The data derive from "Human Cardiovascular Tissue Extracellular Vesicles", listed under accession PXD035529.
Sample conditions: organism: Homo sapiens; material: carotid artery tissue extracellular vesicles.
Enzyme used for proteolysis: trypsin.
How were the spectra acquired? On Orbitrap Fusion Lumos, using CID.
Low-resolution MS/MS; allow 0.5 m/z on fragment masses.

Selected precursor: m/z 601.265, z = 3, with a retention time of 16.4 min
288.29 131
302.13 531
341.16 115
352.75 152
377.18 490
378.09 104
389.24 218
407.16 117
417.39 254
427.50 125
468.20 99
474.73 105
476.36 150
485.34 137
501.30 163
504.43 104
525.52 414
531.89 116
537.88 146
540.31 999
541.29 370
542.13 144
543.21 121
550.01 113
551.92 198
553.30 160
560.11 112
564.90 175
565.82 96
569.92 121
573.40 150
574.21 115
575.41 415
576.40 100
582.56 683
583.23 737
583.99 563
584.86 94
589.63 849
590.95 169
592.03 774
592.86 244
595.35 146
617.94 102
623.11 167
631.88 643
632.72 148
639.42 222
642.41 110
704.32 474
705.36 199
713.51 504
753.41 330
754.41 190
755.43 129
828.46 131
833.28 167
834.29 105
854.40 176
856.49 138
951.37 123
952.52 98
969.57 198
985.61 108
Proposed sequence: KM(diox)DPAEEDTNVYTEK (confidence 85%)
Monoisotopic mass: 1800.7724 Da | Bond coverage: 9 of 14 | From protein: Syndecan-2 (SDC2, P34741) | Location: 120-134 | Measured neutral mass: 1800.773 Da | Stretches of unproven order: K1-D3, P4-A5, T13-K15
Matched peaks: y3 377.18, y4 540.31, y5 639.42, y6 753.41, y7 854.40, y8 969.57, y8 2+ 485.34, y9 2+ 550.01, b3 407.16, b5 575.41, b5 2+ 288.29, b6 704.32, b6 2+ 352.75, b7 833.28, b7 2+ 417.39, b8 2+ 474.73, b9 2+ 525.52, b10 2+ 582.56, b11 2+ 631.88, b12 2+ 713.51, b3-H2O 389.24, b14 2+ or y14-H2O 2+ 828.46, y3 13C 378.09, y4 13C 541.29, b5 13C 576.40, b6 13C 705.36, y6 13C 754.41, b7 13C 834.29